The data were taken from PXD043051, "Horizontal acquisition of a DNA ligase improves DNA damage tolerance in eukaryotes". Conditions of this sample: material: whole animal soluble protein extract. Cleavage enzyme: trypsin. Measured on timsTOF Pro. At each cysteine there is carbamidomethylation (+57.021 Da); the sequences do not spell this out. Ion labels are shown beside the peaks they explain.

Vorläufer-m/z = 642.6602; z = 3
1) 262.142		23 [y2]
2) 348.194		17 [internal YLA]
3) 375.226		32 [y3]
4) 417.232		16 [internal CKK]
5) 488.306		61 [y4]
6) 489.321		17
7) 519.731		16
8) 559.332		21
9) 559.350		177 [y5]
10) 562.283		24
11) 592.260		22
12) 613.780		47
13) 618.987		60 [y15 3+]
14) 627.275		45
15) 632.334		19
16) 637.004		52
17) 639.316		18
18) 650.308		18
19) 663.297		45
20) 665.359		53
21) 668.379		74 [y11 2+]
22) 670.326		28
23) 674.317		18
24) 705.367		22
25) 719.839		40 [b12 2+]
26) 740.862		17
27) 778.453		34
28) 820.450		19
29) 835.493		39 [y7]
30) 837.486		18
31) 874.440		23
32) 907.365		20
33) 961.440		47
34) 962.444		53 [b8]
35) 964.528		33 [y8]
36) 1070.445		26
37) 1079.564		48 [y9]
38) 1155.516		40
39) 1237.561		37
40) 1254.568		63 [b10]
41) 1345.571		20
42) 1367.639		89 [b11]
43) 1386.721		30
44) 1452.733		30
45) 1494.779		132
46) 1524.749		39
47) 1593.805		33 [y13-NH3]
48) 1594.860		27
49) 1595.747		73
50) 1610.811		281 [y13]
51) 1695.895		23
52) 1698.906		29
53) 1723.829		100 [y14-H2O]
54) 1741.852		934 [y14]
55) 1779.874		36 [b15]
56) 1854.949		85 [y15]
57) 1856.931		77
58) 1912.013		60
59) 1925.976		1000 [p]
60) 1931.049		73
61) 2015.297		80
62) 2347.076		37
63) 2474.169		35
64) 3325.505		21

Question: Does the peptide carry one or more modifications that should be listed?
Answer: None.

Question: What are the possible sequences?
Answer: AIMDCKKDEYLALLDK [0.99]